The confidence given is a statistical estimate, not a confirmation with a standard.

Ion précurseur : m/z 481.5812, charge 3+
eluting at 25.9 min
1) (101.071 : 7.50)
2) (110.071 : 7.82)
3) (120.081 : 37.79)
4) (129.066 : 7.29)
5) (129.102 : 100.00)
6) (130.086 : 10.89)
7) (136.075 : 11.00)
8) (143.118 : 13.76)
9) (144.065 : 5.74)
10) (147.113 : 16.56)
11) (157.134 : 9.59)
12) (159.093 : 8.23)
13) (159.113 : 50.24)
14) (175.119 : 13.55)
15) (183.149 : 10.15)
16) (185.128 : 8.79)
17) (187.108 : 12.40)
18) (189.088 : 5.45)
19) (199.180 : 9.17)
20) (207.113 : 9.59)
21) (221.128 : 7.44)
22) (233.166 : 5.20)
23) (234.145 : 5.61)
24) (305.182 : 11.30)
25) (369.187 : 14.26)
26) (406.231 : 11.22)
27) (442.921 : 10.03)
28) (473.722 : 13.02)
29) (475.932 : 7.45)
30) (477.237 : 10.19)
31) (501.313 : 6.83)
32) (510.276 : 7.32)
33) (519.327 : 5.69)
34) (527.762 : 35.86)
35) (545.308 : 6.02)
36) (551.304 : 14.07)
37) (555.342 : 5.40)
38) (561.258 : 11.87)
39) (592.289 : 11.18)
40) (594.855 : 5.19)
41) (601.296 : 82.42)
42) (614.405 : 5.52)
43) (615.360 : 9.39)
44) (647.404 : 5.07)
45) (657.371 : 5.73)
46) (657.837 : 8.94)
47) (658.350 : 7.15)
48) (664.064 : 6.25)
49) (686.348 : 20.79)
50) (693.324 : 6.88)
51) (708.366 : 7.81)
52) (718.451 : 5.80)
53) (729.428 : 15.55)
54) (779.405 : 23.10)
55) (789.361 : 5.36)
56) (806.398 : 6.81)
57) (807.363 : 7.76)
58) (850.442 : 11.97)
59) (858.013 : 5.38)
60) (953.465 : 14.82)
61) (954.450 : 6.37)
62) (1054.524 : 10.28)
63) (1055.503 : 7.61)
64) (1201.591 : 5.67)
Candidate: AGIFTFSREEGTK, 99%
Modifications: none
Molecular formula: C64H99N17O21
Calculated mass: 1441.7201 Da
Mass error: +1.1 ppm
Share of listed intensity explained: 48%
Bonds covered: 8 of 12
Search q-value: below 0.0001
Protein match: Ribosomal protein uS12 methylthiotransferase RimO (rimO, B2ULZ9)
Position in protein: 350-362
Organism: Akkermansia muciniphila
Fragment assignments:
101.071	a2+
120.081	imm. F
129.066	b2+
129.102	y1-H2O+
130.086	y1-NH3+
147.113	y1+
305.182	y3+
477.237	y8++
527.762	y9++
561.258	b10-NH3++
592.289	y10-H2O++
601.296	y10++
657.837	y11++
686.348	y12++
806.398	y7+
953.465	y8+
1054.524	y9+
1201.591	y10+

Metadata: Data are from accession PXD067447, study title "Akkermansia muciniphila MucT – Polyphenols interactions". The origin of the sample is Akkermansia muciniphila ATCC BAA-835. Proteins were subjected to digestion with trypsin. Acquisition details: instrument Orbitrap Exploris 480, fragmentation HCD.